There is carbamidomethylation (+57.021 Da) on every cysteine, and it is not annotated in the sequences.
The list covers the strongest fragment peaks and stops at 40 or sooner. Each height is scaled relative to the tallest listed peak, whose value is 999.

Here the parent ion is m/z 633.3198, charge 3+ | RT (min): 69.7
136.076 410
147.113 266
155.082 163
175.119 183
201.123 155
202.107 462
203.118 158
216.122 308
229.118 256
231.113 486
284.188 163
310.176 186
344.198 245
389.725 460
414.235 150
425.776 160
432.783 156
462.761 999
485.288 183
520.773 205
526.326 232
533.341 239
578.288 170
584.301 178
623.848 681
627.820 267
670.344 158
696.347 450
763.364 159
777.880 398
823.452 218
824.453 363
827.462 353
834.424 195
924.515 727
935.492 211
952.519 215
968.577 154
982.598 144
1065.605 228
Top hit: (+26)-FGLYHVDFDHVNRPR - 85%
PTMs: an acetaldehyde adduct on the N-terminus | Monoisotopic mass: 1896.9383 Da | Precursor error: -0.4 ppm | Matched intensity: 32% | Species: Mus musculus | Stretches of unproven order: F1-G2, F8-D9, H10-P14
Identified fragments: 136.08 immonium Y; 175.12 y1; 203.12 a2; 231.11 b2; 344.20 b3; 389.73 y6++; 520.77 y8++; 578.29 y9++; 627.82 y10++; 696.35 y11++; 777.88 y12++; 834.42 y13++

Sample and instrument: The sample material stems from Mus musculus. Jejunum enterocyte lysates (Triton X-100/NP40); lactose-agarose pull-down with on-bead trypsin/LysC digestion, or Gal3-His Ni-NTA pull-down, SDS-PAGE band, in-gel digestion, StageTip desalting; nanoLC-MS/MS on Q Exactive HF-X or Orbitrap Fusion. Digestion was done with trypsin. Fragment ions were generated by HCD.